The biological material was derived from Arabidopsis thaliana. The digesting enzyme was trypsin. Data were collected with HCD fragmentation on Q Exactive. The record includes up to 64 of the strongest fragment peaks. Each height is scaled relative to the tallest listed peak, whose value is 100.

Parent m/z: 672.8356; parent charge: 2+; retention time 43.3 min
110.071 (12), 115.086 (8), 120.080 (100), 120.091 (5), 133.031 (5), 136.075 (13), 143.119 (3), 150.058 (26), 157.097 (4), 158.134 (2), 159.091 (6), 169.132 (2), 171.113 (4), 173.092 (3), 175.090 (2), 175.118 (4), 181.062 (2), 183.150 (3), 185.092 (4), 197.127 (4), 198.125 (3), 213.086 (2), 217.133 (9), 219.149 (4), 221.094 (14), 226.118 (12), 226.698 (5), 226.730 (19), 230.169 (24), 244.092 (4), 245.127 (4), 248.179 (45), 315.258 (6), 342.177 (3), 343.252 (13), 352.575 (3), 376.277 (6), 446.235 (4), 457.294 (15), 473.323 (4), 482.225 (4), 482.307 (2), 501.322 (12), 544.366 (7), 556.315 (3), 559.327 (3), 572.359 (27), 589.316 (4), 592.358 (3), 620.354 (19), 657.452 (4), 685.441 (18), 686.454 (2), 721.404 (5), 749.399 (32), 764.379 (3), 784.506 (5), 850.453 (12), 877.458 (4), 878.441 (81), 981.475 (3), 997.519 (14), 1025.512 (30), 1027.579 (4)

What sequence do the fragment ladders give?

The precursor at m/z 672.8356, charge 2+, has a neutral mass of 1343.657 Da.

Beginning at a proton (1.007), read the b ions from the N-terminus:
b1 343.252: +342.245 = L/I with the terminal +229.16
b2 457.294: +114.042 = N
b3 620.354: +163.060 = Y
b4 749.399: +129.045 = E
b5 878.441: +129.042 = E
b6 1025.512: +147.071 = F
Beyond the last b ion, up to the whole peptide (MH+, less water): 301.14 = residues not identified by this step

Result: [TMT6plex]-LNYEEF<gap 301.14>, incomplete where a mass is shown. L is written for L/I.

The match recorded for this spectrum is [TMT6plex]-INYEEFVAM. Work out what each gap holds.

301.14 Da is VAM, whose residues add up to 301.146.
Calculated mass 1343.663 Da; observed 1343.657 Da.

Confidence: very strong, 99%
Interpreted peaks: 120.080 = imm(F), 878.441 = b5, 749.399 = b4, 1025.512 = b6, 150.058 = y1, 230.169 = cleaved tag, 620.354 = b3, 457.294 = b2, 221.094 = y2, 997.519 = a6, 343.252 = b1, 136.075 = imm(Y), 850.453 = a5, 315.258 = a1, 721.404 = a4, 171.113 = internal VA, 143.119 = internal VA-CO, 592.358 = a3